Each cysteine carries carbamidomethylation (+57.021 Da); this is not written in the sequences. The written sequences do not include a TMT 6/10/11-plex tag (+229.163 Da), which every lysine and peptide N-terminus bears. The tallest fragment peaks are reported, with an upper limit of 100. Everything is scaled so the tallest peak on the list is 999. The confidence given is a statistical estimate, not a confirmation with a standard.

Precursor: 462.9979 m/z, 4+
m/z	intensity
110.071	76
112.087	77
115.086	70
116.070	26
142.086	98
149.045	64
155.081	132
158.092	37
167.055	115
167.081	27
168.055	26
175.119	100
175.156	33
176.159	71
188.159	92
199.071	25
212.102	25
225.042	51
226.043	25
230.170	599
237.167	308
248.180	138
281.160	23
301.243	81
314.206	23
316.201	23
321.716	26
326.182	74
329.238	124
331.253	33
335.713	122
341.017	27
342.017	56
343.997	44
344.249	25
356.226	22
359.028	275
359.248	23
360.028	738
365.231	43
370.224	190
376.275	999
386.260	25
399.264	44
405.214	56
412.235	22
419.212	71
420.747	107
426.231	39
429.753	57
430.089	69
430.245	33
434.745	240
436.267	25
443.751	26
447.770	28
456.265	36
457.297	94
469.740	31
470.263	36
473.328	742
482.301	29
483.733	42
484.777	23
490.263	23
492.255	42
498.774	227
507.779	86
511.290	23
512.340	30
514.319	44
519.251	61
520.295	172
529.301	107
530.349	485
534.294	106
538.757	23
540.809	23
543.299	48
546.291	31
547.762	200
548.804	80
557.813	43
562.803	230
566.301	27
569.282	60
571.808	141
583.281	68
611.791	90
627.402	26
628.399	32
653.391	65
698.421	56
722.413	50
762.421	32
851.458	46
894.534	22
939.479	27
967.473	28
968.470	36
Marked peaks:
376.275  y1
473.328  y2
230.170  cleaved tag
530.349  y3
237.167  y2²⁺
434.745  b6-H3PO4²⁺
562.803  b10-H3PO4²⁺
498.774  b8-H3PO4²⁺
547.762  b8²⁺
370.224  b5-H3PO4²⁺
155.081  internal-GP
329.238  b1
335.713  b4²⁺
534.294  b9-H3PO4²⁺
457.297  b2
611.791  b10²⁺
301.243  a1
112.087  Imm-R-NH3
419.212  b5²⁺
583.281  b9²⁺
653.391  b4-NH3
519.251  b7²⁺
514.319  b3
483.733  b6²⁺
470.263  b7-H3PO4²⁺
512.340  y3-H2O
627.402  y4
212.102  internal-GPG
538.757  b8-H2O²⁺
359.248  y1-NH3
314.206  y4²⁺
Best match: VQGRS(ph)EAGAGPGPK (confidence 99%)
Mods: phosphorylation on S5; Molecular formula: C70[13C]8H132N21[15N]2O26P; Mass error: -1.9 ppm; Matched intensity: 56%; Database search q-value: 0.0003; Protein: Immortalization up-regulated protein (IMUP, Q9GZP8); Position in protein: 33-46; Taxon: Homo sapiens

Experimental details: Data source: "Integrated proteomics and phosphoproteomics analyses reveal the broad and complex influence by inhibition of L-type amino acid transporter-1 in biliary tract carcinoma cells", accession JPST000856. This one is from Homo sapiens. Experimental condition: strain: KKU-100; material: biliary tract cancer cells; extract: IMAC phosphopeptide enrichment. Proteolysis: trypsin. MS used: Q Exactive.